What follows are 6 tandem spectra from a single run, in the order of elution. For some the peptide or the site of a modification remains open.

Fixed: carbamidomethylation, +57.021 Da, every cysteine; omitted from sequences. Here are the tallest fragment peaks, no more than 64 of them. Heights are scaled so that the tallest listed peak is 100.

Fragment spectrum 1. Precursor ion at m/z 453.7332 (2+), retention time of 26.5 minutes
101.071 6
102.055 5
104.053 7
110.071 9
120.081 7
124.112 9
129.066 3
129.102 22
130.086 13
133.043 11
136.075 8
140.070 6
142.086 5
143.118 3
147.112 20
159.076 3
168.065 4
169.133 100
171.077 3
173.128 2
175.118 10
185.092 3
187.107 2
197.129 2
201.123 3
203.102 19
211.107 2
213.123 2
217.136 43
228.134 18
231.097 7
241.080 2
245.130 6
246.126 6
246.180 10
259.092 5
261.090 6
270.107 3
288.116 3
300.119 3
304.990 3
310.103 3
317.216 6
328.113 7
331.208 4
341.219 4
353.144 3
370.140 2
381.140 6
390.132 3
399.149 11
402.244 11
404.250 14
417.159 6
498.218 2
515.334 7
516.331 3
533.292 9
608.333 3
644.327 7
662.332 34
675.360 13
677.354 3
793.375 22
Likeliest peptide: LMEESAVK, probability 0.99
Error: -1.1 ppm; Matched intensity: 40%; Source protein: Fatty acid synthase subunit alpha (DASC09_027220, A0AAV5QKT0)
Explained peaks:
102.055,Imm-E
104.053,Imm-M
129.102,y_1-H2O
130.086,y_1-NH3
147.112,y_1
217.136,a_2
245.130,b_2
246.180,y_2
270.107,int(ESA-H2O)
288.116,int(ESA)
317.216,y_3
390.132,int(MEE)
404.250,y_4
417.159,int(EESA)
533.292,y_5
644.327,y_6-H2O
662.332,y_6
793.375,y_7

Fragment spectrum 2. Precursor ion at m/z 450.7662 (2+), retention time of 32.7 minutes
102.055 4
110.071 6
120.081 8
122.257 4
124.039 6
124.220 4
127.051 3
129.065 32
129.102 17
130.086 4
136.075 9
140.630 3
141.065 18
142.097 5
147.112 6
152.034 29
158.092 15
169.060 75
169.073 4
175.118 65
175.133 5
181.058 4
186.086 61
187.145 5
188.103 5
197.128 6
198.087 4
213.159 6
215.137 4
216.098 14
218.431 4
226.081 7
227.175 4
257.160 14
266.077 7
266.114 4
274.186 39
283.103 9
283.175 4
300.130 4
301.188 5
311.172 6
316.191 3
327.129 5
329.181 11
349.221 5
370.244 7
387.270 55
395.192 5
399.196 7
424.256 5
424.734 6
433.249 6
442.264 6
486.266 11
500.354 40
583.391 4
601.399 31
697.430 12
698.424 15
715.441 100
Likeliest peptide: no confident match

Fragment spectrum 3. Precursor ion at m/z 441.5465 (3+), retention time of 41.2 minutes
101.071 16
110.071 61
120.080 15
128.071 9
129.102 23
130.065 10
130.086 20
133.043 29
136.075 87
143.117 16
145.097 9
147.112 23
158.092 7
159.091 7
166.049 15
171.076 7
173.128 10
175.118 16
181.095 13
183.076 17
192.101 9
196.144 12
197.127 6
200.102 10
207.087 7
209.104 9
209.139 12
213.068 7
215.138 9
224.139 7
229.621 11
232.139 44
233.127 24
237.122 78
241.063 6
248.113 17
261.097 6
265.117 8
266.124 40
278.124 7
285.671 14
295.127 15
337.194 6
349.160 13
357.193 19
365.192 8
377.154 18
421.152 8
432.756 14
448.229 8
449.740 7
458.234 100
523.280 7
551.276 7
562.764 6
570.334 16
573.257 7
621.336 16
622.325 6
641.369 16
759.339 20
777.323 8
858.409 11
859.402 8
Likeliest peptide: unknown

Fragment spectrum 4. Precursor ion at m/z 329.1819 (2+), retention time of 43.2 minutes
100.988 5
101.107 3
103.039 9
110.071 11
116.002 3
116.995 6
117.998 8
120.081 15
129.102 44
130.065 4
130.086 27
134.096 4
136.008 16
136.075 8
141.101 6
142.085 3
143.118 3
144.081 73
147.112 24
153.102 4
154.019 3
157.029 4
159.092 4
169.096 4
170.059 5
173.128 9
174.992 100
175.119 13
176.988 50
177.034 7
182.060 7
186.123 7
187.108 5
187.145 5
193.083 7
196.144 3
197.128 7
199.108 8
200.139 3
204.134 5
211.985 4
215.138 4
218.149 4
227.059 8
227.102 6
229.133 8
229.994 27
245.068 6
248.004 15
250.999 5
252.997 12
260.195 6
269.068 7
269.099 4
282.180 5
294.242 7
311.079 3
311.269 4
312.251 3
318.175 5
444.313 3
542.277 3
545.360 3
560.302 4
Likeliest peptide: unknown

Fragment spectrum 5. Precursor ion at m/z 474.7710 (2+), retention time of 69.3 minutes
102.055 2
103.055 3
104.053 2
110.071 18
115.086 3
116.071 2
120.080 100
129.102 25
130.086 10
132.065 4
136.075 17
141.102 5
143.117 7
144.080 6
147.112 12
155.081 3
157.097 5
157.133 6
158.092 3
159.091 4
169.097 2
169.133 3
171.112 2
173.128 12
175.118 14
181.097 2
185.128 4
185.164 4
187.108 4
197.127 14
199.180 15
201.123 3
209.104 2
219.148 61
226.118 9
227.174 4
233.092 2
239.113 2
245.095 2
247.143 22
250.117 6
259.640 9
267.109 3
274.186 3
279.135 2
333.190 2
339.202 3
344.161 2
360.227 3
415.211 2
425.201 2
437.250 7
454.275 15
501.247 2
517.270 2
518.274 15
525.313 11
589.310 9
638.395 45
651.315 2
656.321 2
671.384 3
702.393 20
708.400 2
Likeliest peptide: FVLAPM(ox)VR, probability 0.65
Explained peaks:
104.053,Imm-M
120.080,Imm-F
141.102,int(AP-CO)
157.133,int(LA-CO)
158.092,y_1-NH3
169.097,int(AP)
175.118,y_1
185.128,int(LA)
219.148,a_2
245.095,int(PM(ox))
247.143,b_2
259.640,y_4 2+
274.186,y_2
344.161,int(PM(ox)V)
360.227,b_3
454.275,y_4-CH4SO
501.247,y_4-NH3
518.274,y_4
525.313,y_5-CH4SO
589.310,y_5
638.395,y_6-CH4SO
702.393,y_6

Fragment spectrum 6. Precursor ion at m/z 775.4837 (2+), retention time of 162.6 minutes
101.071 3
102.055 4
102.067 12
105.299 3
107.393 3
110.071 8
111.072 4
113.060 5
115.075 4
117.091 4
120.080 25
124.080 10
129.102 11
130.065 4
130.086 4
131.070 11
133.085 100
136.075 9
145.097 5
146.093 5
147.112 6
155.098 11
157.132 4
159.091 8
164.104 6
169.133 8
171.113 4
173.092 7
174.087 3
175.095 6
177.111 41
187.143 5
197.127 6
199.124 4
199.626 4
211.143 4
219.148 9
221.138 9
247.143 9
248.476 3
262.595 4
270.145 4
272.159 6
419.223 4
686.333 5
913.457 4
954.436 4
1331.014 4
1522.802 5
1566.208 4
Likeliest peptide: unidentified

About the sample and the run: The sample is from Saccharomycopsis capsularis. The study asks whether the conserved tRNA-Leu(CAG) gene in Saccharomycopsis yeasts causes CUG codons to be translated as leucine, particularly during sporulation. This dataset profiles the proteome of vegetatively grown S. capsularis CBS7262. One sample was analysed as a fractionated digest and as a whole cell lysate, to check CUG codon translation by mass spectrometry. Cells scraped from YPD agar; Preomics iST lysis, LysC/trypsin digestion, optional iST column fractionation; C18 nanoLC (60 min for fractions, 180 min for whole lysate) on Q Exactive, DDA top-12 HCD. The digest was prepared with trypsin. Run on Q Exactive, fragmented with HCD.